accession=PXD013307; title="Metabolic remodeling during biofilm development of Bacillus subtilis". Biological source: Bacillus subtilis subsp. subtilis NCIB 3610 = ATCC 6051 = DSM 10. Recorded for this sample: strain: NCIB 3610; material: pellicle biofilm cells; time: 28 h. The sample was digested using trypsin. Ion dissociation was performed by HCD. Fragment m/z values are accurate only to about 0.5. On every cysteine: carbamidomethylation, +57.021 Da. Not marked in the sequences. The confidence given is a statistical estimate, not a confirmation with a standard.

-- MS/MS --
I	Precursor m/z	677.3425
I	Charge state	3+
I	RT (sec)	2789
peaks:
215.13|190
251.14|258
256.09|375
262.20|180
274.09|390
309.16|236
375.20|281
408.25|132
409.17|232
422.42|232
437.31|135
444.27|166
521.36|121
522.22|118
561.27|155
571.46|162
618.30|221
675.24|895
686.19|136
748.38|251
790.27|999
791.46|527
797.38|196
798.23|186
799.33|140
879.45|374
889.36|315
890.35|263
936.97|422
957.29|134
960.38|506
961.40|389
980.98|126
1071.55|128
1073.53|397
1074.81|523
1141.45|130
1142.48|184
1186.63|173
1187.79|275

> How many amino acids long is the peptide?
19 residues in total.

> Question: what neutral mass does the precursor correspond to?
With 1.00728 as the proton mass, (m/z − 1.00728) × 3 = 2029.006 Da.

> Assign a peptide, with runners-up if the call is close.
  ASDYVNGHILAVDGGWLSR, probability 99%

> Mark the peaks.
790.27: y(7)
675.24: y(6)
791.46: y(7)+i
960.38: y(9)
936.97: y(17)^2
1073.53: y(10)
274.09: b(3)
961.40: y(9)+i
256.09: b(3)-H2O
879.45: y(16)^2
889.36: y(8)
375.20: y(3)
748.38: y(14)^2
618.30: y(5)
797.38: y(15)^2
262.20: y(2)
1186.63: y(11)
571.46: b(11)^2
561.27: y(4)
957.29: b(9)
1141.45: b(11)